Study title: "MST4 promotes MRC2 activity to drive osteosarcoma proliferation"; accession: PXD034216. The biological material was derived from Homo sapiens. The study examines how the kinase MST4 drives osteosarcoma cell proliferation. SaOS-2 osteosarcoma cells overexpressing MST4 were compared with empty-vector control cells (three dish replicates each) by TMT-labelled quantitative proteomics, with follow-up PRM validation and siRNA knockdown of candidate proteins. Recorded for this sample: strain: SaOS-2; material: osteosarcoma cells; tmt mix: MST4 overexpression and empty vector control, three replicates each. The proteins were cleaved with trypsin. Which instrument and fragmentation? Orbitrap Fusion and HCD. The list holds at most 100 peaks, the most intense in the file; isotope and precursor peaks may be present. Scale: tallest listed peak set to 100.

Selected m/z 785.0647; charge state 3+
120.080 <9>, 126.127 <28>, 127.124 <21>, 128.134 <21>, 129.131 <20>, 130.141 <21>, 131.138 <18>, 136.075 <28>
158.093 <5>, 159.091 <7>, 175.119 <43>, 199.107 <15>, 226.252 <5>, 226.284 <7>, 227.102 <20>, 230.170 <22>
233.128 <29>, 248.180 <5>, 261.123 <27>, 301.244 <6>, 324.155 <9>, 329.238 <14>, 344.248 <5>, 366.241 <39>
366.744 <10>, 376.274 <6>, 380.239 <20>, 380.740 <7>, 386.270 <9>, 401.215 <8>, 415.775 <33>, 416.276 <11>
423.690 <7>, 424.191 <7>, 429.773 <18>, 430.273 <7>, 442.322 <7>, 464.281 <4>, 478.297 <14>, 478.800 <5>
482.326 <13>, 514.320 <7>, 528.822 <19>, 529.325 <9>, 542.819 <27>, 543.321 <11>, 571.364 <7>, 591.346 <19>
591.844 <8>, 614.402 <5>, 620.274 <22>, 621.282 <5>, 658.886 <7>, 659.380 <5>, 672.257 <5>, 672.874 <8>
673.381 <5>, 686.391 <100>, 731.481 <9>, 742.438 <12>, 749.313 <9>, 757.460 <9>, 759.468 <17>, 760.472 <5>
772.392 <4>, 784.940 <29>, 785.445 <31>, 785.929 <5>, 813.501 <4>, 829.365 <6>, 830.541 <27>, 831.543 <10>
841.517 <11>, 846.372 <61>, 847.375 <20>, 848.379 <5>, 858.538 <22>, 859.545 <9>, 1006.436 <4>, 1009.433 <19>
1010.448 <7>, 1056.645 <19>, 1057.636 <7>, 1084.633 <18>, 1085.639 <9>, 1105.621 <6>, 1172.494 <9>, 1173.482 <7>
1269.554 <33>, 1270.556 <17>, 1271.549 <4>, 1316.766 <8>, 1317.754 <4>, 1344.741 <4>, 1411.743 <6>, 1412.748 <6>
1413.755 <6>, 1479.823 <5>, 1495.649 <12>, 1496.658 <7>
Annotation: y1 +R at 175.119, y5 at 620.274, y6 +E at 749.313, y7 +P at 846.372, y7^2+ at 423.690, y8 +Y at 1009.433, y9 +Y at 1172.494, y10 +P at 1269.554, y12 +PE at 1495.649, b1 +[TMT6plex]-R at 386.270, b4 +LPY at 759.468, b4^2+ at 380.239, b5 +V at 858.538, b5^2+ at 429.773, b6^2+ +P at 478.297, b7 +E at 1084.633, b7^2+ at 542.819, b8^2+ +P at 591.346, b9 +Y at 1344.741, b9^2+ at 672.874, y1-NH3 at 158.093, b2-NH3 at 482.326, b4-NH3 at 742.438, b5-NH3 at 841.517, a5 at 830.541, a7 at 1056.645, PE-CO internal at 199.107, PE internal at 227.102, PY-CO internal at 233.128, PY internal at 261.123, PEP internal at 324.155, PESGWD internal at 672.257, imm Y at 136.075, imm W at 159.091, intact tag at 230.170, tag reporter at 126.127, tag reporter at 127.124, tag reporter at 128.134, tag reporter at 129.131, tag reporter at 130.141, tag reporter at 131.138, b4^2+ isotope at 380.740, y7^2+ isotope at 424.191, b5^2+ isotope at 430.273, b6^2+ isotope at 478.800, b7^2+ isotope at 543.321, b8^2+ isotope at 591.844, y5 isotope at 621.282, b9^2+ isotope at 673.381, b4 isotope at 760.472, a5 isotope at 831.543, y7 isotope at 847.375, y7 2nd isotope at 848.379, b5 isotope at 859.545, b7 isotope at 1085.639, y10 isotope at 1270.556, y10 2nd isotope at 1271.549, y12 isotope at 1496.658
Peptide candidates: {"[TMT6plex]-RLPYVPEPYYPESGWDR": "99%"}
Modifications: a TMT 6/10/11-plex tag on the N-terminus
Share of listed intensity explained: 65%
Source protein: Complex I assembly factor TIMMDC1, mitochondrial (TIMMDC1, Q9NPL8)
Species: Homo sapiens
Order not shown by the fragments: L2-Y4, S13-D16